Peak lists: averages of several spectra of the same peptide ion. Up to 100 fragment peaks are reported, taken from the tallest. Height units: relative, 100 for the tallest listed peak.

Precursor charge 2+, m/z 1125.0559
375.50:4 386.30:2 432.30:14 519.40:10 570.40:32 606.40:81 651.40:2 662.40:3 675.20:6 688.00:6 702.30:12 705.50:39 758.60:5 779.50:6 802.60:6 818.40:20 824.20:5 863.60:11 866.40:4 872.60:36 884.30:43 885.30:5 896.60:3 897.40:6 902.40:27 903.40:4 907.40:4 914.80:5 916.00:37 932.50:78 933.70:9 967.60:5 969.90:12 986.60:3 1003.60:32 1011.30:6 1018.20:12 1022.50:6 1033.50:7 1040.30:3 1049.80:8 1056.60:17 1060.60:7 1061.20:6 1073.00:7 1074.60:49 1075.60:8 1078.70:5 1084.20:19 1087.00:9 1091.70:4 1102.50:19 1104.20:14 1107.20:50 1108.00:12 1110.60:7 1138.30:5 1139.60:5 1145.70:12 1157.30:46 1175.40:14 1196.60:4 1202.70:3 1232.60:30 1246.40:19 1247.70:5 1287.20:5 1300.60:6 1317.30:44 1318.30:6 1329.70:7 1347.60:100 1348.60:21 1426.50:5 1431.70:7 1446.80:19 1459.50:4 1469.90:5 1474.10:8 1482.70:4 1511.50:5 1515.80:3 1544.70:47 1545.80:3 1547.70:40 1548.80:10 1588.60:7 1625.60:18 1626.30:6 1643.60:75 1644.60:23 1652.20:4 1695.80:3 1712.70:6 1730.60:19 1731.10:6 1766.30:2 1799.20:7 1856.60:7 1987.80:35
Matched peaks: y_4 (432.30) | y_5 (519.40) | y_6 (606.40) | b_7 (702.30) | y_7 (705.50) | y_8 (818.40) | y_18-H2O^2 (863.60) | y_18^2 (872.60) | b_9-H2O (884.30) | b_9 (902.40) | b_9+i (903.40) | y_19^2 (916.00) | y_9 (932.50) | y_10-NH3 (986.60) | y_10 (1003.60) | y_11-H2O (1056.60) | y_11 (1074.60) | y_11+i (1075.60) | b_11 (1104.20) | y_12 (1145.70) | b_12-H2O (1157.30) | b_12 (1175.40) | y_13 (1232.60) | b_13 (1246.40) | b_14-NH3 (1300.60) | b_14 (1317.30) | b_14+i (1318.30) | y_14-H2O (1329.70) | y_14 (1347.60) | y_14+i (1348.60) | b_15 (1431.70) | y_15 (1446.80) | b_16 (1544.70) | b_16+i (1545.80) | y_16 (1547.70) | y_16+i (1548.80) | b_17-H2O (1625.60) | b_17 (1643.60) | b_17+i (1644.60) | b_18-H2O (1712.70) | b_18 (1730.60) | b_21 (1987.80)
Hits:
- Q[Gln->pyro-Glu]YGSSPVTVDSAAANIVSSGISR, 99%
Modified residues: cyclisation to pyroglutamate on Q1
Molecular formula: C95H153N27O36
Monoisotopic mass: 2248.0972 Da
From protein: Diphosphomevalonate decarboxylase (mvd1, O13963)
Organism: Schizosaccharomyces pombe
Order not fixed by the main ion series: Q1-S4, P6-V7, G20-I21, S22-R23

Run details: Biological source: Schizosaccharomyces pombe. MS2 fragmentation method: CID. Fragment tolerance: 0.5 m/z.